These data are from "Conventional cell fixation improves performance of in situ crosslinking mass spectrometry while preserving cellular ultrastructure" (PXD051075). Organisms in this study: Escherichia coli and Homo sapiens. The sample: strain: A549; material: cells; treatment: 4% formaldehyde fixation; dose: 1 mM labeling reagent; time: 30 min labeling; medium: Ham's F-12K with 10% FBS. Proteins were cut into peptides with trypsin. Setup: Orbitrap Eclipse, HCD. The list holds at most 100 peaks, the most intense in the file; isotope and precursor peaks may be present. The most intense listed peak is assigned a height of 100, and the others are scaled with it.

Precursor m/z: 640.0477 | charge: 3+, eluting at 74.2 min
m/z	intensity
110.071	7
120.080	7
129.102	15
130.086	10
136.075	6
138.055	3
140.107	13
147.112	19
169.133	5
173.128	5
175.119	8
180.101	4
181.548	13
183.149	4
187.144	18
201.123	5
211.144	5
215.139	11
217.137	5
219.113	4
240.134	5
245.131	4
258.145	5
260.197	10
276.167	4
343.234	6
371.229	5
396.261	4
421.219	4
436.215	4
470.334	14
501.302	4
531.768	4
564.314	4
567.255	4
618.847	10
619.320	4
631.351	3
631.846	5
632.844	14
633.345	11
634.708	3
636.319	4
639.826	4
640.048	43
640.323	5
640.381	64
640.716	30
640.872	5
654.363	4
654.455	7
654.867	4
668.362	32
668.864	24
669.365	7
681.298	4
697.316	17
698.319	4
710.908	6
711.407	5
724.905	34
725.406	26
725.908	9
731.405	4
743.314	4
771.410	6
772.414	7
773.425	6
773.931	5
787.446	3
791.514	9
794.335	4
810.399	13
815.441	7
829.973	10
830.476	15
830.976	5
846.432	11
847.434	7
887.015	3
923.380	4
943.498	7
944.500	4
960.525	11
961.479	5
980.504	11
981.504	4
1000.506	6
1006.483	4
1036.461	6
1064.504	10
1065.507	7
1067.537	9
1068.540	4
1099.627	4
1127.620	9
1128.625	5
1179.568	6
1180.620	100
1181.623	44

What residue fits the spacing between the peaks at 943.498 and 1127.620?
Observed 184.122, residue mass 184.121, matched to lysine (K) with propionylation.

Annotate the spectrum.
| m/z | ion |
|---|---|
| 147.11 | y1+ |
| 260.20 | y2+ |
| 187.14 | y3++ |
| 470.33 | y4+ |
| 654.46 | y6+ |
| 791.51 | y7+ |
| 396.26 | y7++ |
| 421.22 | b3+ |
| 619.32 | b5+ |
| 815.44 | b7+ |
| 943.50 | b8+ |
| 1127.62 | b9+ |
| 564.31 | b9++ |
| 632.84 | b10++ |
| 668.36 | b11++ |
| 724.91 | b12++ |
| 829.97 | b14++ |
| 129.10 | y1-H2O+ |
| 130.09 | y1-NH3+ |
| 787.45 | a7+ |
| 1099.63 | a9+ |
| 640.05 | precursor+++ |
| 110.07 | imm. H |
| 136.08 | imm. Y |
| 633.35 | b10++ isotope |
| 640.38 | precursor+++ isotope |
| 640.72 | precursor+++ 2nd isotope |
| 668.86 | b11++ isotope |
| 669.37 | b11++ 2nd isotope |
| 725.41 | b12++ isotope |
| 725.91 | b12++ 2nd isotope |
| 830.48 | b14++ isotope |
| 830.98 | b14++ 2nd isotope |
| 944.50 | b8+ isotope |
| 1128.63 | b9+ isotope |

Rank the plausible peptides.
YTRPTPVQK(+56.03)HAIPIIK, probability 90%

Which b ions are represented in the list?
b3, b5, b7, b8, b9, b10, b11, b12 and b14.

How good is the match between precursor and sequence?
Calc. m/z 640.0473, error +0.7 ppm.

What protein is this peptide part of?
ATP-dependent RNA helicase DDX3X (DDX3X, O00571, Homo sapiens), residues 200 to 215; the same sequence is also encoded elsewhere (other genes: 1).